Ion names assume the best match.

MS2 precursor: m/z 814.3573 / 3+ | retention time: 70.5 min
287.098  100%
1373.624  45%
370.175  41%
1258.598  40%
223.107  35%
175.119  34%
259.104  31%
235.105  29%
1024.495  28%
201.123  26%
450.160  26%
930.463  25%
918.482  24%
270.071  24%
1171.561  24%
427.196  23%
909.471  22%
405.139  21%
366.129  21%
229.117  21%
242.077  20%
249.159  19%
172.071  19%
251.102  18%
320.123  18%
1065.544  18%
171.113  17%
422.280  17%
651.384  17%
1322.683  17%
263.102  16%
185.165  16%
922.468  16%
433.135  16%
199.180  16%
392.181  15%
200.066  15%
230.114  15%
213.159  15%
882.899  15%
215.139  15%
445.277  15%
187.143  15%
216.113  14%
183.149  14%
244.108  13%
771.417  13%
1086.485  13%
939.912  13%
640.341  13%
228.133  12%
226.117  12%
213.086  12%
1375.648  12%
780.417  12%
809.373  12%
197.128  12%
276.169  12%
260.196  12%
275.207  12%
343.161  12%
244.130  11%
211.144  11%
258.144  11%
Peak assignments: 275.207 (y2 +KK) | 422.280 (y3 +F) | 651.384 (y5 +TQ) | 780.417 (y6 +E) | 909.471 (y7 +E) | 1024.495 (y8 +D) | 1171.561 (y9 +F) | 1258.598 (y10 +S) | 1373.624 (y11 +D) | 939.912 (y15(2+)) | 172.071 (b1 +[Carbamidomethyl]-N) | 287.098 (b2 +D) | 450.160 (b3 +Y) | 270.071 (b2-NH3) | 433.135 (b3-NH3) | 259.104 (a2) | 320.123 (internal DFG) | 392.181 (internal DYI)
Best candidate: [Carbamidomethyl]-NDYIDFGWDSFDEETQFKK
Probability: 75%
Other possibilities: ND[Carbamidomethyl]YIDFGWDSFDEETQFKK (confidence 10%)
Measured neutral mass: 2440.050 Da

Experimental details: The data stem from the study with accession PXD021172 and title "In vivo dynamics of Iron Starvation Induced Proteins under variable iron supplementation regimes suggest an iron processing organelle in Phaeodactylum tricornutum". The material is from Phaeodactylum tricornutum. Sample details: material: cells. Proteolysis was carried out with trypsin. These spectra were measured on Q Exactive Plus.